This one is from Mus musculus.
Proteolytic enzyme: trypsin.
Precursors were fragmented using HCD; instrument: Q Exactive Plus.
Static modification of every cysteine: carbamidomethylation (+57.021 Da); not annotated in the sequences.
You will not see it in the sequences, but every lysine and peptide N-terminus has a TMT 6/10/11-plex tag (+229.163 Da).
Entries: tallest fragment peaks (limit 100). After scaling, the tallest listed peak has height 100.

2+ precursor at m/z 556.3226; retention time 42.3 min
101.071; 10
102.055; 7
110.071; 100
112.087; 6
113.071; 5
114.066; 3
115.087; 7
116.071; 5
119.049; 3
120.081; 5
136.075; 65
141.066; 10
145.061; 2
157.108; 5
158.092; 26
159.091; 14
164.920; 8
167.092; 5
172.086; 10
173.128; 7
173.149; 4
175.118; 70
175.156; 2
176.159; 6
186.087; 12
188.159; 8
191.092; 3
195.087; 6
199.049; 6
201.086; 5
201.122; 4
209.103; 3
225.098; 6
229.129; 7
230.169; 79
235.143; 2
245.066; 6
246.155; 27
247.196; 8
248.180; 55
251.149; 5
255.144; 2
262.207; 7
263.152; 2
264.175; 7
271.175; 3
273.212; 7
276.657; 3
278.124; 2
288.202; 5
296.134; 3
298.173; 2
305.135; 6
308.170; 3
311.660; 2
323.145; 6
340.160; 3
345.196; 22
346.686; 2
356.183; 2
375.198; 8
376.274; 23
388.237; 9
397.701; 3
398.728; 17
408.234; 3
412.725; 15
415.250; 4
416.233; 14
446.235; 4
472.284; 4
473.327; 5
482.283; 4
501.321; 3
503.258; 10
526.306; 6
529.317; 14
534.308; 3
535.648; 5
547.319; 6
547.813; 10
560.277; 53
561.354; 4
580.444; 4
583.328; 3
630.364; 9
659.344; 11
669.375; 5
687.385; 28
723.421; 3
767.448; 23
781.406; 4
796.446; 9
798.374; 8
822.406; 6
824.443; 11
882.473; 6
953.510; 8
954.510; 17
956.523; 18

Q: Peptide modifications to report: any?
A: No reportable modification.

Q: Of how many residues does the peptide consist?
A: Residues: 8.

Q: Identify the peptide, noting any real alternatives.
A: DALTGHLR [99%]

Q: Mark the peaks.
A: 110.071 is imm. H, 112.087 is imm. R-17, 157.108 is y1-18, 158.092 is y1-17, 175.118 is y1, 230.169 is tag ion, 271.175 is y2-17, 278.124 is internal-TGH-18, 288.202 is y2, 296.134 is internal-TGH, 308.170 is internal-GHL, 345.196 is b1, 388.237 is a2, 408.234 is y3-17, 412.725 is b6^2, 416.233 is b2, 482.283 is y4, 501.321 is a3, 529.317 is b3, 547.319 is precursor-18^2, 547.813 is precursor-17^2, 583.328 is y5, 630.364 is b4, 669.375 is b5-18, 687.385 is b5, 767.448 is y7, 796.446 is a6, 824.443 is b6

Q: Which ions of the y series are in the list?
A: y1, y2, y4, y5 and y7.

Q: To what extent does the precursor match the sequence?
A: The error is -3.8 ppm relative to the theoretical m/z of 556.3247.